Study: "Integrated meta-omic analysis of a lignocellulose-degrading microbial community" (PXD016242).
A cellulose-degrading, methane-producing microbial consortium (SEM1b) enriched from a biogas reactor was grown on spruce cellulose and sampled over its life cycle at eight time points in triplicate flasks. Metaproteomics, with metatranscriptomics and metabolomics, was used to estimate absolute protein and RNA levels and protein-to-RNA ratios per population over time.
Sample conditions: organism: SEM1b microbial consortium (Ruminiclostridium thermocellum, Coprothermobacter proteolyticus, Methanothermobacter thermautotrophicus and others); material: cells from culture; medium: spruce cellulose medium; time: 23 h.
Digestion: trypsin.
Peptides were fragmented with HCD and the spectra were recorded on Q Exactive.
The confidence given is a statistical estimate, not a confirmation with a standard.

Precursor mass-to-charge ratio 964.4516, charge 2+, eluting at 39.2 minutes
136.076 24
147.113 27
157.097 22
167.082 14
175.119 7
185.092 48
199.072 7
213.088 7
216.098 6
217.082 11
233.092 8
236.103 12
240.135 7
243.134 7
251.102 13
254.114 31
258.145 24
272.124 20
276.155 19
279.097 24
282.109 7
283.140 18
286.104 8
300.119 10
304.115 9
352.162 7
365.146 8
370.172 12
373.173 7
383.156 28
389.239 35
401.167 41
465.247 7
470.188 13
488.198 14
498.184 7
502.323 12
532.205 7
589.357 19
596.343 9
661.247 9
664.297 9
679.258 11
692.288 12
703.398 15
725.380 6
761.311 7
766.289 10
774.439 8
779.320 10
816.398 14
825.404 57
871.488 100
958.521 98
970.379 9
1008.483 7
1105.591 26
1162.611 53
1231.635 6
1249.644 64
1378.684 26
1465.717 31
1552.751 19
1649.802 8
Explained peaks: y1 147.113, y2 276.155, y3 389.239, y4 502.323, y5 589.357, y6 703.398, y7 774.439, y8 871.488, y9 958.521, y10 1105.591, y11 1162.611, y12 1249.644, y13 1378.684, y14 1465.717, y15 1552.751, y16 1649.802, y16^2 825.404, b2 279.097, b6 679.258, b7 766.289, b9 970.379, y2-H2O 258.145, y12-H2O 1231.635, y16-H2O^2 816.398, b5-H2O 532.205, b6-H2O 661.247, a2 251.102, int(PS-CO) 157.097, int(PS-H2O) 167.082, int(PS) 185.092, int(SE-H2O) 199.072, int(DP) 213.088, int(SE) 217.082, int(LE) 243.134, int(PSS-H2O) 254.114, int(PSS) 272.124, int(DPS-H2O) 282.109, int(PAN) 283.140, int(SSE-H2O) 286.104, int(DPS) 300.119, int(SSE) 304.115, int(SPAN) 370.172, int(PSSE) 401.167, int(PSSES) 488.198, int(PANSIL) 596.343, imm Y 136.076
Proposed peptide: YDPSSESGFSPANSILEK
Probability: 99%
Mods: none | Formula: C84H126N20O32 | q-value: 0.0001 | Protein match: Beta-glucosidase A (bglA, P26208) | Residues: 303-320 | Precursor neutral mass: 1926.889 Da | Order not shown by the fragments: Y1-D2